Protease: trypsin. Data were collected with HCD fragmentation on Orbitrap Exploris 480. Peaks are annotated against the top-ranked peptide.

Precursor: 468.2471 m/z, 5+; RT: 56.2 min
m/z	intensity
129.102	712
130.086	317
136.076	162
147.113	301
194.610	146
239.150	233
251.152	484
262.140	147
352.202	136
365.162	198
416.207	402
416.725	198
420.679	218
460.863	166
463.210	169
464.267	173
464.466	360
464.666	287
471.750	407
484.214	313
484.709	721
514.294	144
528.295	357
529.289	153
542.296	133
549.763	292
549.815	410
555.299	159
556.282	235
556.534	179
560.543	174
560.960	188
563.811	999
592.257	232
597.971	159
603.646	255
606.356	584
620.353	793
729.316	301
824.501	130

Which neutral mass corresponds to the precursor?
A neutral mass of 2336.199 Da follows from (m/z − 1.00728) × 5.

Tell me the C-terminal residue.
Residue: lysine (K).

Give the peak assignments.
129.102 y1-H2O, 130.086 y1-NH3, 147.113 y1, 239.150 b2-NH3, 262.140 y2, 365.162 y6++, 416.207 b3, 420.679 y7-NH3++, 463.210 y4, 471.750 b7++, 484.214 y8-H2O++, 484.709 y8-NH3++, 528.295 b8++, 529.289 b4, 549.763 y9++, 555.299 b9-NH3++, 560.960 y14+++, 563.811 b9++, 592.257 y5, 603.646 y15+++, 620.353 b10++, 729.316 y6

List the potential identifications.
VRC(cam)LQERLALLQQHESNDK
ID confidence: 99%

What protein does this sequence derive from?
Chromodomain-helicase-DNA-binding protein 7 (LOC113501251, A0A7E5WBN9), residues 905 to 923.